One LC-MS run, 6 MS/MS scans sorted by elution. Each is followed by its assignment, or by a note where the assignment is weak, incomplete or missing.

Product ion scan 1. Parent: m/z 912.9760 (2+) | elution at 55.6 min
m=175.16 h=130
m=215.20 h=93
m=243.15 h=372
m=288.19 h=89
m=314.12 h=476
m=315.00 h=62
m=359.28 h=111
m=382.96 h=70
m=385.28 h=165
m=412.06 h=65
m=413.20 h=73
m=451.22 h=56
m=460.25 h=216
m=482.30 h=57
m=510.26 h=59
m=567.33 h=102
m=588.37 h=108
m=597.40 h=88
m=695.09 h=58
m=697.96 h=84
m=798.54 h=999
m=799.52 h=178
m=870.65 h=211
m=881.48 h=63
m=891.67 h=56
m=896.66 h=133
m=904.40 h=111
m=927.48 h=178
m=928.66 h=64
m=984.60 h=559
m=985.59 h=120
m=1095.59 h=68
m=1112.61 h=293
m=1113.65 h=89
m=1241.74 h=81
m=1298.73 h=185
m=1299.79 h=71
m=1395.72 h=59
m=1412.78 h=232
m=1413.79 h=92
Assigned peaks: y7 798.54, y9 984.60, b3 314.12, b2 243.15, y10 1112.61, y13 1412.78, y4 460.25, y12 1298.73, y7 M+1 799.52, y8 927.48, a4 385.28, y1 175.16, y9 M+1 985.59, y3 359.28, y5 588.37, b6-NH3 567.33, a2 215.20, y13 M+1 1413.79, y2 288.19, y10 M+1 1113.65, y13-H2O++ 697.96, y11 1241.74, b4 413.20, y12 M+1 1299.79, y10-NH3 1095.59, y8 M+1 928.66, b9-NH3 881.48, b5-NH3 510.26, y13-NH3 1395.72
Assignment: LEAVNGEQGEPLQTALR
Est. probability: 0.99

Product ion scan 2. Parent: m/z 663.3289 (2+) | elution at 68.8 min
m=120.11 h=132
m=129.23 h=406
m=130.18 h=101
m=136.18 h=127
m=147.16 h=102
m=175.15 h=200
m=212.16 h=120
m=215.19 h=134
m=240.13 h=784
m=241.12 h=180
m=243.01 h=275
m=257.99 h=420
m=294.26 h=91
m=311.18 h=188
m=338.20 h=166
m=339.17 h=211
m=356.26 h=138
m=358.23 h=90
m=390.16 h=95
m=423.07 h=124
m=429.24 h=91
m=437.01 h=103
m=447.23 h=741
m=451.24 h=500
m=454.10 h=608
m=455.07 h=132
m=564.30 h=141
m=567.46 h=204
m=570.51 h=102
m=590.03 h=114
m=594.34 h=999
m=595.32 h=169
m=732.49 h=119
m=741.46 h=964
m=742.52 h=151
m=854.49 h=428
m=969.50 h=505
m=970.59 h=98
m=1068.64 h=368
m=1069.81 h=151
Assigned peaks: y5 594.34, y6 741.46, b2-H2O 240.13, y4 447.23, y8 969.50, y7 854.49, b2 257.99, y9 1068.64, b3-H2O 339.17, y1 175.15, y5 M+1 595.32, y9 M+1 1069.81, y6 M+1 742.52, imm(F) 120.11, b6 732.49, y10-H2O++ 590.03, y8 M+1 970.59, y3 390.16, y4-H2O 429.24
Assignment: EQVDLFFGTNR
Est. probability: 0.99

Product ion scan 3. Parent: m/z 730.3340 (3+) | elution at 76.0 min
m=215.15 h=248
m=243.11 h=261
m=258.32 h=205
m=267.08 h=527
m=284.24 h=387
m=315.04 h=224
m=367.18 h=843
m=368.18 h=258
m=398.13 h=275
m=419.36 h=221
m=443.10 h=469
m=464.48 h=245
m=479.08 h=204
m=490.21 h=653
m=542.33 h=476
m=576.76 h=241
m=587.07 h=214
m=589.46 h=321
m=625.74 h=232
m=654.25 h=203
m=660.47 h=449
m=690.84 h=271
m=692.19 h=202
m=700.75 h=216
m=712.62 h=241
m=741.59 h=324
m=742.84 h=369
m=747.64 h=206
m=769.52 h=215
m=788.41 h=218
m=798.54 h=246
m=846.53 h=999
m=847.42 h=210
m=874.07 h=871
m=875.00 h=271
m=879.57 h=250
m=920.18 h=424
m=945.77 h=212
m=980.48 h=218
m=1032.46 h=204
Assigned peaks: y8 846.53, b16++ 879.57, y8 M+1 847.42
Assignment: SENFNTYTTDLGEEGVDLGK
Est. probability: 0.60

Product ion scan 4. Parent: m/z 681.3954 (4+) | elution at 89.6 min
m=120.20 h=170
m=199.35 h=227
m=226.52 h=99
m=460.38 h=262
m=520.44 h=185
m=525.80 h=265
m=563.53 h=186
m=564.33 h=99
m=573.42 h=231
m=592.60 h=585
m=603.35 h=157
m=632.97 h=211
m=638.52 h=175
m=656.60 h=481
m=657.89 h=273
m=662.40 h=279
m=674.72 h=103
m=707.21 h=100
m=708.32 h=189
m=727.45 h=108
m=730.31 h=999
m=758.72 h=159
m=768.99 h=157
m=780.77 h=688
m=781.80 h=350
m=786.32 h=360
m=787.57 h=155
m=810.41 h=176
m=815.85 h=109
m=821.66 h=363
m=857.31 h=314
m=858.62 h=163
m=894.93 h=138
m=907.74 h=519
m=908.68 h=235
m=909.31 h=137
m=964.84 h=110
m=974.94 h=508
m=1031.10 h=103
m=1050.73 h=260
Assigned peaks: y14++ 730.31, y15++ 780.77, y12++ 592.60, y18++ 974.94, y13++ 656.60, y22+++ 786.32, b6 662.40, b9++ 525.80, b9 1050.73, b11++ 632.97, b5 563.53, y10++ 520.44, imm(F) 120.20, b7-NH3 758.72, y17++ 894.93, y9-H2O 964.84, y19++ 1031.10
Assignment: LRPPVVIC(cam)DLTFQGSGLAGLALIRR
Est. probability: 0.90

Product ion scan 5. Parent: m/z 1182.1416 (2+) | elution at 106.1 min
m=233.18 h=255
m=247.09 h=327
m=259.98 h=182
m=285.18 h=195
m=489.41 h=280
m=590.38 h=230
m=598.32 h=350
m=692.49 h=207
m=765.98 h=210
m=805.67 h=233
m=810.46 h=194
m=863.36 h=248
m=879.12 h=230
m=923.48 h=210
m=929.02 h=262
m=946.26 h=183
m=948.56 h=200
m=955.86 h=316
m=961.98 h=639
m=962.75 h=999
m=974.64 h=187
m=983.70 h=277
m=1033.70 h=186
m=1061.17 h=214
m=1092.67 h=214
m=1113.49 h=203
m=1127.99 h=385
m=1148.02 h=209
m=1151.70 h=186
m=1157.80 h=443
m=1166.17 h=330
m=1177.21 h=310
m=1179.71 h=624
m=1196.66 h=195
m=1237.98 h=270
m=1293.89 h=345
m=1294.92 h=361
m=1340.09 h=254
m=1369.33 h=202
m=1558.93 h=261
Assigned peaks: y19++ 961.98, y15 1558.93, b8 805.67, b7 692.49, b13-H2O 1196.66
Assignment: LVDLPPGLPAGALQEASNFLNAR
Est. probability: 0.60

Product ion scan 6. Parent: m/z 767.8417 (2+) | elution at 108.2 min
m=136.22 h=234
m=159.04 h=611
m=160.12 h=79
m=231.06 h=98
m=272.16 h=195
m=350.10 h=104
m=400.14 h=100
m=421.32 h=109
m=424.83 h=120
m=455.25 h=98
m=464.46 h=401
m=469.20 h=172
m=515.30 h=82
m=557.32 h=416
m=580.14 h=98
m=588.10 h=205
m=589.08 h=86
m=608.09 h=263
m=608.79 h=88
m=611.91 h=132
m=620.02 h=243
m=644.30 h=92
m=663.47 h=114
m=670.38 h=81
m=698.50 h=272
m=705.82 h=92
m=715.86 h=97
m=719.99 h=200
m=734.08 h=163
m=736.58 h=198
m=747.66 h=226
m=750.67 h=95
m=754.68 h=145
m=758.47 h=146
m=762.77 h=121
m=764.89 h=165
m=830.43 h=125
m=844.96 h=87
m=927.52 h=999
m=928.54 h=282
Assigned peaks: y7 927.52, imm(W) 159.04, y8++ 557.32, y7++ 464.46, y7 M+1 928.54, b4 608.09, imm(Y) 136.22, y2 272.16, y6 830.43, y3 400.14, a4 580.14, a2 231.06, y5 644.30, y4 515.30
Assignment: (pyro)-QFYWPWEDQPR
Est. probability: 0.99

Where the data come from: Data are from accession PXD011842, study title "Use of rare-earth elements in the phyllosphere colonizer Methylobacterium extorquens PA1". The sample was obtained from Methylorubrum extorquens PA1. Sample details: strain: PA1; material: bacterial cells. Digestion of the proteins employed trypsin. Tandem mass spectra were obtained on Orbitrap Fusion by means of HCD fragmentation. Fragment tolerance: 0.5 m/z.